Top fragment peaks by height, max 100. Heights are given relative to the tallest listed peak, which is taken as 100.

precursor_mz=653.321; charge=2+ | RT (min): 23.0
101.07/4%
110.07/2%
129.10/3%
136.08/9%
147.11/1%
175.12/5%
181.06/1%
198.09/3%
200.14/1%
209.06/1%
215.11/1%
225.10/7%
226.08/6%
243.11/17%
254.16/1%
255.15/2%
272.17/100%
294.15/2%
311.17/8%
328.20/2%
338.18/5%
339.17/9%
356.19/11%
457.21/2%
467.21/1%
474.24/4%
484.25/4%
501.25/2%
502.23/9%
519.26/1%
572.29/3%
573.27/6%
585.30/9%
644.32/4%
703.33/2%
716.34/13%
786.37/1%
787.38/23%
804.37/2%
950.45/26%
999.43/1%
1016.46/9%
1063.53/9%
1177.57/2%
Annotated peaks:
- y1 +R, 175.12
- y2 +P, 272.17
- y4 +PD, 484.25
- y5 +T, 585.30
- y6 +M, 716.34
- y7 +A, 787.38
- y8 +Y, 950.45
- y9 +I, 1063.53
- y10 +N, 1177.57
- b2 +QN, 243.11
- b3 +I, 356.19
- b4 +Y, 519.26
- y2-H2O, 254.16
- y2-NH3, 255.15
- y8-NH3^2+, 467.21
- b2-H2O, 225.10
- b2-NH3, 226.08
- b3-H2O, 338.18
- b3-NH3, 339.17
- b4-H2O, 501.25
- b4-NH3, 502.23
- b5-H2O, 572.29
- b5-NH3, 573.27
- b6-H2O, 703.33
- b7-H2O, 804.37
- b9-H2O, 1016.46
- a1, 101.07
- a2, 215.11
- a3, 328.20
- parent-H2O^2+, 644.32
- imm Y, 136.08
Interpretation: QNIYAMTPDPR, probability 0.99
Calculated mass: 1304.6183 Da
Matched intensity: 90%
Backbone bonds with an ion: 9 of 10
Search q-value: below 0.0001
Residues the ladder does not order: P8-D9

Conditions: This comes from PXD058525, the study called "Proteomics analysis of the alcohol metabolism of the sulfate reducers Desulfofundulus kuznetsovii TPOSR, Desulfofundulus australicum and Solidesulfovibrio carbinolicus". The proteins were cleaved with trypsin. MS instrument: Orbitrap Exploris 480 | fragmentation: HCD.